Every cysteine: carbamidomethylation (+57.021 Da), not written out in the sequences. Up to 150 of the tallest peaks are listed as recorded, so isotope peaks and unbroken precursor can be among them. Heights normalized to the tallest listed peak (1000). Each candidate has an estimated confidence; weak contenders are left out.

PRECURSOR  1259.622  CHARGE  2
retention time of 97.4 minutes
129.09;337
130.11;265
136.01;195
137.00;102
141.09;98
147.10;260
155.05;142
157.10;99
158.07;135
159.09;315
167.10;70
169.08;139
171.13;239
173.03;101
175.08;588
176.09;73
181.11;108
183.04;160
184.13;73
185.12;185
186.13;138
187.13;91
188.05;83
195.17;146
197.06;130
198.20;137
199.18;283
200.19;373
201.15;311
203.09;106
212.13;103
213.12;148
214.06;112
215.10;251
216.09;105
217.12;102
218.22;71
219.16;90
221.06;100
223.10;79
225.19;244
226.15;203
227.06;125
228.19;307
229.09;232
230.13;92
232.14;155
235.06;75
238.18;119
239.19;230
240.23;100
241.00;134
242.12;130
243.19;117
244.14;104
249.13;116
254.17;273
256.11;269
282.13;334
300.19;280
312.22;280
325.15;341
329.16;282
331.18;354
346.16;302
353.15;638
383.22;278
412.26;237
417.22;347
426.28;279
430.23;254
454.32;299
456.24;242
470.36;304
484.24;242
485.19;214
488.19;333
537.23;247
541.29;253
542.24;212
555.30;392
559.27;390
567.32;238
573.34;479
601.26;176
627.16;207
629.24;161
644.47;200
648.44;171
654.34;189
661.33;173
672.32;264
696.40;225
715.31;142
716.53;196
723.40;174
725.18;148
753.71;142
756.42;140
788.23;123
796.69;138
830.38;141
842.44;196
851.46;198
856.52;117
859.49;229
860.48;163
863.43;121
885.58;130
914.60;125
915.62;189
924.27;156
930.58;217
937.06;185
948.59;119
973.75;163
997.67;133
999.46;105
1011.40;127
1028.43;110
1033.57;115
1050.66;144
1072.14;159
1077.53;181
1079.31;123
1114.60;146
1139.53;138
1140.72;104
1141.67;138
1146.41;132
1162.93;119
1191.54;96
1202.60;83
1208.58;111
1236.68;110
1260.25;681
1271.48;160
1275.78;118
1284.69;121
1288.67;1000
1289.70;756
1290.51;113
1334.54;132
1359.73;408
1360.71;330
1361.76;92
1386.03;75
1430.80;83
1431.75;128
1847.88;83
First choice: ELGASDVPTFAAAPNFAYELAAHR, confident, 99%
PTMs: none | Monoisotopic mass: 2517.2288 Da | Backbone bonds with an ion: 17 of 23 | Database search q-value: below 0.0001 | Residues whose order the peaks leave open: E1-L2, A4-D6, P8-A11
Fragment matches: 136.01 [Y immonium], 157.10 [y1-18], 175.08 [y1], 215.10 [a2], 225.19 [b2-18], 243.19 [b2], 282.13 [b3-18], 300.19 [b3], 312.22 [y2], 353.15 [b4-18], 383.22 [y3], 430.23 [a5], 454.32 [y4], 555.30 [b6-18], 567.32 [y5], 573.34 [b6], 644.47 [a7], 654.34 [b7-18], 672.32 [b7], 696.40 [y6], 842.44 [a9 or y7-17], 859.49 [y7], 860.48 [y7 isotope], 930.58 [y8], 973.75 [y18^2], 999.46 [b10-18], 1077.53 [y9], 1141.67 [b12-18], 1191.54 [y10], 1288.67 [y11], 1289.70 [y11 isotope], 1359.73 [y12], 1360.71 [y12 isotope], 1430.80 [y13]

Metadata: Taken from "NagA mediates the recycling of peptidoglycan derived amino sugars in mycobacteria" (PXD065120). Origin (species): Mycolicibacterium smegmatis. The proteins had been digested by trypsin. Instrument = Orbitrap Fusion. The fragment scans are low resolution (about ±0.5 m/z).